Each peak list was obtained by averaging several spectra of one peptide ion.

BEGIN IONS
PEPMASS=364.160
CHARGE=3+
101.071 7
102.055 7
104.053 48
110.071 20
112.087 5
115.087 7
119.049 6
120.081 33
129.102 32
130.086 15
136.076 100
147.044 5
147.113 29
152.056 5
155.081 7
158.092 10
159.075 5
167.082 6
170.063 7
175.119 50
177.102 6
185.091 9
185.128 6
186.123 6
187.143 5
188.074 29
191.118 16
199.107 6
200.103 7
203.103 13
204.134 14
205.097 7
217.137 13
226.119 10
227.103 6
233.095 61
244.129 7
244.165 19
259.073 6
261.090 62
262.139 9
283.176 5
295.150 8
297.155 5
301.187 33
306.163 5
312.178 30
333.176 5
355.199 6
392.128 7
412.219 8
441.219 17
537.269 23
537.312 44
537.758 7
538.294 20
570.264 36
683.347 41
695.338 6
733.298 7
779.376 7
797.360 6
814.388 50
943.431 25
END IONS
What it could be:
* M[+15.9949]EMLEEHR [60%]
* MEM[+15.9949]LEEHR [40%]
Protein match: S-formylglutathione hydrolase YeiG (yeiG, P33018) | Protein positions: 1-8 | Organism: Escherichia coli
Assigned peaks, taking the likeliest candidate: y1 = 175.119, y2 = 312.178, y3 = 441.219, y4 = 570.264, y5 = 683.347, y6 = 814.388, y7 = 943.431, y1-NH3 = 158.092, y2-NH3 = 295.150, y5-H2O++ = 333.176, y6-NH3 = 797.360, b2-H2O = 259.073, immonium E = 102.055, immonium M = 104.053, immonium H = 110.071, immonium R-NH3 = 112.087

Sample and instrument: The sample is from Escherichia coli. Fragmentation = HCD.